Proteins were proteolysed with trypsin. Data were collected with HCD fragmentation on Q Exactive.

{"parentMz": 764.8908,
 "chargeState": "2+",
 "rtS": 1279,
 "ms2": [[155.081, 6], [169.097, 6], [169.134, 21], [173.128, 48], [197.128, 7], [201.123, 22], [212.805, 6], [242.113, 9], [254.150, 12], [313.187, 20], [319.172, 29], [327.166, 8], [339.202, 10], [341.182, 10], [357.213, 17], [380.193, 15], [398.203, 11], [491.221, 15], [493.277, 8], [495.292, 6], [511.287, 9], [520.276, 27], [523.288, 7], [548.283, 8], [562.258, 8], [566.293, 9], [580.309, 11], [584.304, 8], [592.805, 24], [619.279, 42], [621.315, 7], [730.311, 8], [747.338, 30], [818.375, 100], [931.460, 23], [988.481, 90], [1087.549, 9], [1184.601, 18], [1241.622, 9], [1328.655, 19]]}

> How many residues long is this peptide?
Its length is 17 residues.

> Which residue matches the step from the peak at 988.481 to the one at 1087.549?
The gap equals 99.068 and corresponds to valine (V), which has a residue mass of 99.068.

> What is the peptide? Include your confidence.
SISGPVGIAQGAGDSGR
Confidence in the match: 0.99

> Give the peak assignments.
m/z 155.081: internal GP
m/z 169.134: internal PV-CO
m/z 173.128: a2
m/z 197.128: internal PV
m/z 201.123: b2
m/z 242.113: internal SGP
m/z 254.150: internal GPV
m/z 313.187: internal IAQ
m/z 319.172: y3
m/z 327.166: b4-H2O
m/z 341.182: internal SGPV
m/z 491.221: y5
m/z 523.288: b6-H2O
m/z 562.258: y6
m/z 580.309: b7-H2O
m/z 592.805: y13++
m/z 619.279: y7
m/z 621.315: y14++
m/z 730.311: y8-NH3
m/z 747.338: y8
m/z 818.375: y9
m/z 931.460: y10
m/z 988.481: y11
m/z 1087.549: y12
m/z 1184.601: y13
m/z 1241.622: y14
m/z 1328.655: y15

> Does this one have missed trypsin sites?
No missed cleavages.

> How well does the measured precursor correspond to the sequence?
By calculation the m/z is 764.8893, which means an error of +1.9 ppm.

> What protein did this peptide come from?
Zinc metalloprotease (rseP, A0AAN5PJN1), residues 380 to 396; the same sequence is also encoded elsewhere (other genes: 1).